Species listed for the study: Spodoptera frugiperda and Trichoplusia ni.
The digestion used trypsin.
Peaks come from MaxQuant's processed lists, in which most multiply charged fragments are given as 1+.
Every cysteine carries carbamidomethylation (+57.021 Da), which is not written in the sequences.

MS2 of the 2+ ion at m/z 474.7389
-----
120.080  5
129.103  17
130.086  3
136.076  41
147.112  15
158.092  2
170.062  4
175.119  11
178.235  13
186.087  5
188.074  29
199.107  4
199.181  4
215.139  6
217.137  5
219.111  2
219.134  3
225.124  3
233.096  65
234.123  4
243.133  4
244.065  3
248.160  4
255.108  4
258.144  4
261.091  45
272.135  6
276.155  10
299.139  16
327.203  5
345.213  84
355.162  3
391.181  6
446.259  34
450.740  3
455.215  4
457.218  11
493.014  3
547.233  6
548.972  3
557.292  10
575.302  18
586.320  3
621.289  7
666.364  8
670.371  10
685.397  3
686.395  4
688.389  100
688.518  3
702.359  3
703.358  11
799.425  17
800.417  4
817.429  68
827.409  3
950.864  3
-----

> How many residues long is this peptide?
The peptide has 8 residues.

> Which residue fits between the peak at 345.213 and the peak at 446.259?
The residue mass of threonine (T) is 101.048, which matches the gap of 101.046.

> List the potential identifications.
MELETPTK
Confidence: 99%

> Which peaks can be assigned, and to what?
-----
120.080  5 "?"
129.103  17 "y1-H2O"
130.086  3 "y1-NH3"
136.076  41 "?"
147.112  15 "y1"
158.092  2 "?"
170.062  4 "?"
175.119  11 "?"
178.235  13 "?"
186.087  5 "?"
188.074  29 "?"
199.107  4 "int. TP"
199.181  4 "?"
215.139  6 "int. EL-CO"
217.137  5 "?"
219.111  2 "?"
219.134  3 "?"
225.124  3 "int. EL-H2O"
233.096  65 "a2"
234.123  4 "?"
243.133  4 "int. EL"
244.065  3 "?"
248.160  4 "y2"
255.108  4 "?"
258.144  4 "?"
261.091  45 "b2"
272.135  6 "?"
276.155  10 "?"
299.139  16 "?"
327.203  5 "y3-H2O"
345.213  84 "y3"
355.162  3 "?"
391.181  6 "?"
446.259  34 "y4"
450.740  3 "?"
455.215  4 "?"
457.218  11 "?"
493.014  3 "?"
547.233  6 "?"
548.972  3 "?"
557.292  10 "y5-H2O"
575.302  18 "y5"
586.320  3 "?"
621.289  7 "?"
666.364  8 "?"
670.371  10 "y6-H2O"
685.397  3 "?"
686.395  4 "?"
688.389  100 "y6"
688.518  3 "?"
702.359  3 "?"
703.358  11 "?"
799.425  17 "y7-H2O"
800.417  4 "?"
817.429  68 "y7"
827.409  3 "?"
950.864  3 "?"
-----